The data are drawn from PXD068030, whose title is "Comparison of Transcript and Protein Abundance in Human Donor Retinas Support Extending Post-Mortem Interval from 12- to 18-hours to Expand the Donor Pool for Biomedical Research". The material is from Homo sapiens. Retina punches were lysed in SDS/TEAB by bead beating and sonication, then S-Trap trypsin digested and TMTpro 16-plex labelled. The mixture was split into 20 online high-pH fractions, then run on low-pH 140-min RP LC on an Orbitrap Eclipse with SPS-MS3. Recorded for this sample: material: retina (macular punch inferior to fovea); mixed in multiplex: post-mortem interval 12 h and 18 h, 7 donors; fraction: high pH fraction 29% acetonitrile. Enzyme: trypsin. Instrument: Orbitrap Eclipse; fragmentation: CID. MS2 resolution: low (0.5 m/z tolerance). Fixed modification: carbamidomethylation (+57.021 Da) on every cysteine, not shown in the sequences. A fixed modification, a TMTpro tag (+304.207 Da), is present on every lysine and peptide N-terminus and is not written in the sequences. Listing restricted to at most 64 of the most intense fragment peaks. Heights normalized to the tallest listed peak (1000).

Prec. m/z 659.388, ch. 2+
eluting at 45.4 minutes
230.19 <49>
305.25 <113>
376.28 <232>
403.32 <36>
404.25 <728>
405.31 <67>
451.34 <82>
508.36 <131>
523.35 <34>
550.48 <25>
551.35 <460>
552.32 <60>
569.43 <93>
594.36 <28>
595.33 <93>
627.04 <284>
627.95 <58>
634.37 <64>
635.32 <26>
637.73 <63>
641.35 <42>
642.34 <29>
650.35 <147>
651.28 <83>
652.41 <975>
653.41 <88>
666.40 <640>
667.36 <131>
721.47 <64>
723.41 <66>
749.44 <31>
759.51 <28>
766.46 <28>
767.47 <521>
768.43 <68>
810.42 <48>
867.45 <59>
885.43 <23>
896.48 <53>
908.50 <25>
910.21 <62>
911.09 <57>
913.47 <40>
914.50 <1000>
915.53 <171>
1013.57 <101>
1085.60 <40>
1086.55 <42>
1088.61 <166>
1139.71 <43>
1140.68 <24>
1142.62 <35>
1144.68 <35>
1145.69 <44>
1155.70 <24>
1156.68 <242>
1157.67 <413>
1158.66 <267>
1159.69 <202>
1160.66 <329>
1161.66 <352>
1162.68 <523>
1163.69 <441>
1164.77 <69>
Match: M[Oxidation]VTASGK
Confidence: low, 55%
Lower-ranked matches: VM[Oxidation]TASGK, very low, 25%; VFSGDGK, very low, 20%
Measured neutral mass: 1316.761 Da
What each peak is for the first candidate:
m/z 451.34: y1
m/z 508.36: y2
m/z 523.35: a2
m/z 551.35: b2
m/z 552.32: b2 isotope
m/z 595.33: y3
m/z 634.37: b3-H2O
m/z 650.35: p-H2O^2
m/z 652.41: b3
m/z 653.41: b3 isotope
m/z 666.40: y4
m/z 667.36: y4 isotope
m/z 723.41: b4
m/z 749.44: y5-H2O
m/z 767.47: y5
m/z 768.43: y5 isotope
m/z 810.42: b5
m/z 867.45: b6